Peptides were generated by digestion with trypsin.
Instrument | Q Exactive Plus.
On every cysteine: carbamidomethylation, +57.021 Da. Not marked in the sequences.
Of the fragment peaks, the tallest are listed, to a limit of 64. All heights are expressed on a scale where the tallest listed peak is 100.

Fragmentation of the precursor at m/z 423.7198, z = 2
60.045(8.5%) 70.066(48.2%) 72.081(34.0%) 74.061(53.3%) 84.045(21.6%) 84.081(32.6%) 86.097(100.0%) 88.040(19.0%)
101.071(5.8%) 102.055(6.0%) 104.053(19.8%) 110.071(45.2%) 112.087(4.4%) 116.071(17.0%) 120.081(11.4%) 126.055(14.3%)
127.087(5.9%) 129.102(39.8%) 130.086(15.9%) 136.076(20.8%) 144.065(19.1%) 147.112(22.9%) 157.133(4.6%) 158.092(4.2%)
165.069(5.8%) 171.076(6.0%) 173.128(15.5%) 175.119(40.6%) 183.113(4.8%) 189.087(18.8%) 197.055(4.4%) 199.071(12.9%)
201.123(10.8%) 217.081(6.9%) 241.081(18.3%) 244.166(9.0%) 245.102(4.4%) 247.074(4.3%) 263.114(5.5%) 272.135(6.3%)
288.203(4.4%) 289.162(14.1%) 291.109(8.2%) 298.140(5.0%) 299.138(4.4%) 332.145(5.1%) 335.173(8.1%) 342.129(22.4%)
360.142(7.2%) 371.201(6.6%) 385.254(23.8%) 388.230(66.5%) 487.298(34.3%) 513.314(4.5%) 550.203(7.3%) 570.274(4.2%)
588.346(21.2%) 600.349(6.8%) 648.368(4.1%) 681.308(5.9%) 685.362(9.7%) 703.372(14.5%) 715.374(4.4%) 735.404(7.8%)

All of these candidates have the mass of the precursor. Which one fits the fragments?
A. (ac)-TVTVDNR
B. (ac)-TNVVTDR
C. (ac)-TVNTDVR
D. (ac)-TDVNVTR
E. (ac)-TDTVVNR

Candidate E. The b and y ion matches total 4 for A, 3 for B, 3 for C, 4 for D and 8 for E.

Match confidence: confident
Identified fragments: y1 175.12, y2 289.16, y3 388.23, y4 487.30, y5 588.35, y6 703.37, b1 144.07, b3 360.14, y1-17 158.09, y2-17 272.14, y3-17 371.20, y6-18 685.36, b2-18 241.08, b3-18 342.13, a1 116.07, a3 332.15, immonium V 72.08, immonium T 74.06, immonium D 88.04, immonium R-17 112.09